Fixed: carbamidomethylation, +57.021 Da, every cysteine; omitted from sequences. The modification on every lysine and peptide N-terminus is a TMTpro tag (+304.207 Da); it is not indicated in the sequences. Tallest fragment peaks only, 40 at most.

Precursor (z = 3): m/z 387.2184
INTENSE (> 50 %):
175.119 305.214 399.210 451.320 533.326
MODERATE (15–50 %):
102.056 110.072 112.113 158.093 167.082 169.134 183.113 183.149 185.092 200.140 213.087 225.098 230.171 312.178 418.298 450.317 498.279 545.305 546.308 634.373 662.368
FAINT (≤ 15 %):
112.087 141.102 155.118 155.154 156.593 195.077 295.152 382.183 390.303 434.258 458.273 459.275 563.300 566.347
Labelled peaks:
102.06 Imm-E
110.07 Imm-H
112.09 Imm-R-NH3
156.59 y2++
158.09 y1-NH3
175.12 y1
225.10 int(SH)
295.15 y2-NH3
305.21 tag ion
312.18 y2
382.18 y3-NH3
390.30 a1
399.21 y3
418.30 b1
498.28 y4
533.33 b2
634.37 a3
662.37 b3
Suggested sequence: LDEVSHR [almost certain]
Modified residues: only the fixed ones
Calculated monoisotopic mass: 1158.6318 Da
Precursor mass error: +1.4 ppm
Bond coverage: 6 of 6
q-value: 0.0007
Order not shown by the fragments: none

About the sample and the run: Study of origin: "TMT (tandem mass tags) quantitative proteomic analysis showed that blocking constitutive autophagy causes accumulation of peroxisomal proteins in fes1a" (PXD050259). Organism: Arabidopsis thaliana. Proteins were digested with trypsin. Which instrument and fragmentation? Q Exactive HF and HCD.